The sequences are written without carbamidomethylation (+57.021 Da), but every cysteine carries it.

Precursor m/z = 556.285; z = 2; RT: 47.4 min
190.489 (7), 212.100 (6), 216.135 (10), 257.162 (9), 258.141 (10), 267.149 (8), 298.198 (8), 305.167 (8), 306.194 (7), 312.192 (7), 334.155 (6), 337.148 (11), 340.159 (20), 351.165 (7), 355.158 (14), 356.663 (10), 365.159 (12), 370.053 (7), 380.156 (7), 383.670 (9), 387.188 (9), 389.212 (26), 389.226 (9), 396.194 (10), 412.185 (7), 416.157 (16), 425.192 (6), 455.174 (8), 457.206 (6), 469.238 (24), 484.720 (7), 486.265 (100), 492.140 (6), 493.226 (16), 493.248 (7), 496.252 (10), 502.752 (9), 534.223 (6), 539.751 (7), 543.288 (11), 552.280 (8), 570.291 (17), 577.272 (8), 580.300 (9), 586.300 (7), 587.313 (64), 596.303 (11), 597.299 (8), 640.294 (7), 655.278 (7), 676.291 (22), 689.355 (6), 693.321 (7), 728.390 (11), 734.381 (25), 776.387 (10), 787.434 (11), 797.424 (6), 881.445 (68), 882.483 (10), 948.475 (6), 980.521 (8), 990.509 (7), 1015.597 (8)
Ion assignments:
m/z 389.21: y(3)
m/z 486.27: y(4)
m/z 587.31: y(5)
m/z 734.38: y(6)
m/z 881.45: y(7)
m/z 980.52: y(8)
m/z 258.14: y(2)-NH3
m/z 469.24: y(4)-NH3
m/z 570.29: y(5)-NH3
m/z 340.16: internal-PNQ
Proposed peptide: MVFFTPNQK
Conf.: very strong
PTMs: none
Elemental formula: C52H78N12O13S
Matched intensity: 43%
Bonds covered: 6 of 8
Precursor neutral mass: 1110.555 Da
Stretches of unproven order: N7-K9

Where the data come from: The sample was digested using trypsin. Mass spectrometer used: timsTOF Pro.